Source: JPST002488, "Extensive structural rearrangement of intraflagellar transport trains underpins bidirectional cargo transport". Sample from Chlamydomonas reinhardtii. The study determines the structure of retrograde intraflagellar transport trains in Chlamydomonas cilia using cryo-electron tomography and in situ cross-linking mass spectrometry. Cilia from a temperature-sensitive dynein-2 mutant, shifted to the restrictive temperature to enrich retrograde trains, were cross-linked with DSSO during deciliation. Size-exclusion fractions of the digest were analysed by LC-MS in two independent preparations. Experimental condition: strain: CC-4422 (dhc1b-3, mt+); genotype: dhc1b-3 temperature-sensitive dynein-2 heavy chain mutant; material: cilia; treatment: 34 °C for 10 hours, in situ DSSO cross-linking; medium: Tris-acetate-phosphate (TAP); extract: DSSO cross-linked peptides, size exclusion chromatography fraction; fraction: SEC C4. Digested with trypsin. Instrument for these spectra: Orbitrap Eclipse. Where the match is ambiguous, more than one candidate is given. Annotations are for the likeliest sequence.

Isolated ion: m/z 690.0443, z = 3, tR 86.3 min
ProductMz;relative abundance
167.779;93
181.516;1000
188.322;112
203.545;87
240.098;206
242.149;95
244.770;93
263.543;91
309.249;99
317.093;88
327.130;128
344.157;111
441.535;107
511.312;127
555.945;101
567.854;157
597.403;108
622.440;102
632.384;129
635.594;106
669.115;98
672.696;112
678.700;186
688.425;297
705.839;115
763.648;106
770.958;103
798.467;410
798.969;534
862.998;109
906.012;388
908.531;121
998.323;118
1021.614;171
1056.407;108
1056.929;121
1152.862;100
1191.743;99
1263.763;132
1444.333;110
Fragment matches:
y8 908.531
y9 +L 1021.614
y9²⁺ 511.312
y10²⁺ +I 567.854
y12²⁺ +LQ 688.425
y14²⁺ +GY 798.467
y16²⁺ +SQ 906.012
b2-H2O 240.098
b3-H2O 327.130
internal-QSQ 344.157
y14²⁺ M+1 798.969
Likeliest peptide: EQSQGYLQILLHDLVVGR
Confidence: 90%
Calculated mass: 2067.1113 Da | Share of listed intensity explained: 40% | Source protein: Endonuclease/exonuclease/phosphatase domain-containing protein (CHLRE_10g448950v5, A0A2K3DB15) | Protein positions: 163-180 | Observed mass: 2067.111 Da | Stretches of unproven order: E1-Q2, S3-Q4, G5-Y6, L7-Q8, L11-R18